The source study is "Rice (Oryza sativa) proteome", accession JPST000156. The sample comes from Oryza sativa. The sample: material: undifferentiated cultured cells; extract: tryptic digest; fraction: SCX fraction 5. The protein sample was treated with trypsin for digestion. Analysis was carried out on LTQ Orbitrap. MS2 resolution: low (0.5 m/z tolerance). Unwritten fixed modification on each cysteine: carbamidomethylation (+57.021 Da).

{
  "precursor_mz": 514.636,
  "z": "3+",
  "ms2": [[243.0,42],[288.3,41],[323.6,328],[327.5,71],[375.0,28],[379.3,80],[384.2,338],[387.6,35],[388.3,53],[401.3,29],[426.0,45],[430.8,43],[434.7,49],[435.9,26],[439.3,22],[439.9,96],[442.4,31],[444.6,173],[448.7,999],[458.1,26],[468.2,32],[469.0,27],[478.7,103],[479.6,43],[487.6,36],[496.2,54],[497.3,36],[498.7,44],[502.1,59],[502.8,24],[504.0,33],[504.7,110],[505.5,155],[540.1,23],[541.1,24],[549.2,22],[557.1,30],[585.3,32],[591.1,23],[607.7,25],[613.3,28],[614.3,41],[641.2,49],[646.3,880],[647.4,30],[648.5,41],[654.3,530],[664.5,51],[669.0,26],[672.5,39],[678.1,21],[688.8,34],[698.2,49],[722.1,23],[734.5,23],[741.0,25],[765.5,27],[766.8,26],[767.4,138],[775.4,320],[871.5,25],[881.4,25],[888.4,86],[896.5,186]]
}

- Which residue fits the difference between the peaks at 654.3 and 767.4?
  A residue mass of 113.1, that of leucine or isoleucine (L/I), matches the observed gap of 113.1.

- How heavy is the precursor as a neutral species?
  With 1.00728 as the proton mass, (m/z − 1.00728) × 3 = 1540.886 Da.

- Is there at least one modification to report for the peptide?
  Modifications to report: none.

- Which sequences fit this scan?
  {"RVTSPLLEPSSVEK": "near certain, 99%"}

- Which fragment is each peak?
  y5 = 549.2, y6 = 646.3, y6 2+ = 323.6, y7 = 775.4, y7 2+ = 388.3, y8 = 888.4, y8 2+ = 444.6, b6 = 654.3, b7 = 767.4, b7 2+ = 384.2, b8 = 896.5, b8 2+ = 448.7, b8-H2O 2+ = 439.9, y6 13C = 647.4

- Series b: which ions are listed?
  b6, b7 and b8.

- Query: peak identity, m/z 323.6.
  The peak at m/z 323.6 belongs to y6 2+, i.e. the last 6 residues (PSSVEK), charge 2+.

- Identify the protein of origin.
  Proteasome subunit alpha type-5 (PAE1, Q9LSU1), residues 53 to 66.